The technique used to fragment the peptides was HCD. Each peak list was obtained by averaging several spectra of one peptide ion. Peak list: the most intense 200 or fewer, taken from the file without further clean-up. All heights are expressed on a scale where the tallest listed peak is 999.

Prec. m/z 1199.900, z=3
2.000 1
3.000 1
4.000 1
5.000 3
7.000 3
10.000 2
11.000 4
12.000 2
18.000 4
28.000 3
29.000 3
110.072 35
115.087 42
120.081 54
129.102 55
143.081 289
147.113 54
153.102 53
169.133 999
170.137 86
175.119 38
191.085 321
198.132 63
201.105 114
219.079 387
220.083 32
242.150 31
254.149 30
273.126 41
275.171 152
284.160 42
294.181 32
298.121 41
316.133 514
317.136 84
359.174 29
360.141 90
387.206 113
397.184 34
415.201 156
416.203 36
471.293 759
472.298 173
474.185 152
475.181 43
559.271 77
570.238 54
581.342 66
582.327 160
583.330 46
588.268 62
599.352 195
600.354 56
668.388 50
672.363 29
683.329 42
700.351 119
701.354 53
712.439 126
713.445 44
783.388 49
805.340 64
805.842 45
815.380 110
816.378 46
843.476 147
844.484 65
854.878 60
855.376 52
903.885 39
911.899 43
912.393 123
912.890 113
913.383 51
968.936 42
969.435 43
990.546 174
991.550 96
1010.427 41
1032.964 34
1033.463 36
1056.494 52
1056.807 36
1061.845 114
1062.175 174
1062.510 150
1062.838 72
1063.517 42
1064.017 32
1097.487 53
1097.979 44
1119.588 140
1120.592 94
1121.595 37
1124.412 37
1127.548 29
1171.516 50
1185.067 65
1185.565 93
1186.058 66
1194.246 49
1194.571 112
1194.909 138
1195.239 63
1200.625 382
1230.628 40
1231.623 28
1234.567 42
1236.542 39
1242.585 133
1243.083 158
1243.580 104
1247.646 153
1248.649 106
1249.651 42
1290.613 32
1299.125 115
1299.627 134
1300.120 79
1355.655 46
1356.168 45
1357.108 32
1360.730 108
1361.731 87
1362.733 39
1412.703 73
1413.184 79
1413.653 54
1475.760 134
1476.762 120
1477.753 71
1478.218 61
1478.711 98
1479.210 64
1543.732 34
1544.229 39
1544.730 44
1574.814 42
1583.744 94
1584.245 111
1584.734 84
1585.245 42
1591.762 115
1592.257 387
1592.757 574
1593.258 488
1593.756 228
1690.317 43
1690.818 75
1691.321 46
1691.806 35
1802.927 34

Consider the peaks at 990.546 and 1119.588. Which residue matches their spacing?
The distance between the peaks is 129.042, which fits the residue mass of glutamate (E), 129.043.

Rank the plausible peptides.
1) SMPVPMMNIIN(+0.98)GGEHADNNVDIQEFMIQPVGAK - 0.98

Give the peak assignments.
m/z 147.113: y1+
m/z 275.171: y3+
m/z 471.293: y5+
m/z 599.352: y6+
m/z 712.439: y7+
m/z 843.476: y8+
m/z 990.546: y9+
m/z 1119.588: y10+
m/z 1247.646: y11+
m/z 1360.730: y12+
m/z 1475.760: y13+
m/z 1574.814: y14+
m/z 1802.927: y16+
m/z 1185.067: y22++
m/z 1242.585: y23++
m/z 1299.125: y24++
m/z 1355.655: y25++
m/z 1412.703: y26++
m/z 1478.218: y27++
m/z 1543.732: y28++
m/z 1592.257: y29++
m/z 1690.317: y31++
m/z 219.079: b2+
m/z 316.133: b3+
m/z 415.201: b4+
m/z 129.102: y1-H2O+
m/z 582.327: y6-NH3+
m/z 1230.628: y11-NH3+
m/z 672.363: y12-NH3++
m/z 1290.613: y24-NH3++
m/z 1583.744: y29-NH3++
m/z 298.121: b3-H2O+
m/z 397.184: b4-H2O+
m/z 191.085: a2+
m/z 387.206: a4+
m/z 1194.246: precursor-NH3+++
m/z 242.150: IQ internal
m/z 254.149: PVG internal
m/z 294.181: PVP internal
m/z 359.174: MNI internal
m/z 360.141: PMM internal
m/z 474.185: PMMN internal
m/z 700.351: PMMNII internal
m/z 110.072: imm H
m/z 120.081: imm F
m/z 220.083: b2+ iso1
m/z 317.136: b3+ iso1
m/z 416.203: b4+ iso1
m/z 472.298: y5+ iso1
m/z 475.181: PMMN internal iso1
m/z 583.330: y6-NH3+ iso1
m/z 600.354: y6+ iso1
m/z 701.354: PMMNII internal iso1
m/z 713.445: y7+ iso1
m/z 844.484: y8+ iso1
m/z 991.550: y9+ iso1
m/z 1120.592: y10+ iso1
m/z 1121.595: y10+ iso2
m/z 1185.565: y22++ iso1
m/z 1186.058: y22++ iso2
m/z 1194.571: precursor-NH3+++ iso1
m/z 1194.909: precursor-NH3+++ iso2
m/z 1195.239: precursor-NH3+++ iso3
m/z 1231.623: y11-NH3+ iso1
m/z 1243.083: y23++ iso1
m/z 1243.580: y23++ iso2
m/z 1248.649: y11+ iso1
m/z 1249.651: y11+ iso2
m/z 1299.627: y24++ iso1
m/z 1300.120: y24++ iso2
m/z 1356.168: y25++ iso1
m/z 1361.731: y12+ iso1
m/z 1362.733: y12+ iso2
m/z 1413.184: y26++ iso1
m/z 1476.762: y13+ iso1
m/z 1477.753: y13+ iso2
m/z 1478.711: y27++ iso1
m/z 1479.210: y27++ iso2
m/z 1544.229: y28++ iso1
m/z 1544.730: y28++ iso2
m/z 1584.245: y29-NH3++ iso1
m/z 1584.734: y29-NH3++ iso2
m/z 1585.245: y29-NH3++ iso3
m/z 1592.757: y29++ iso1
m/z 1593.258: y29++ iso2
m/z 1593.756: y29++ iso3
m/z 1690.818: y31++ iso1
m/z 1691.321: y31++ iso2
m/z 1691.806: y31++ iso3

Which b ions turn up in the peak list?
b2, b3 and b4.

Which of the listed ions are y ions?
y1, y3, y5, y6, y7, y8, y9, y10, y11, y12, y13, y14, y16, y22, y23, y24, y25, y26, y27, y28, y29 and y31.

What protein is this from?
Enolase (eno, P0A6P9), residues 145 to 177.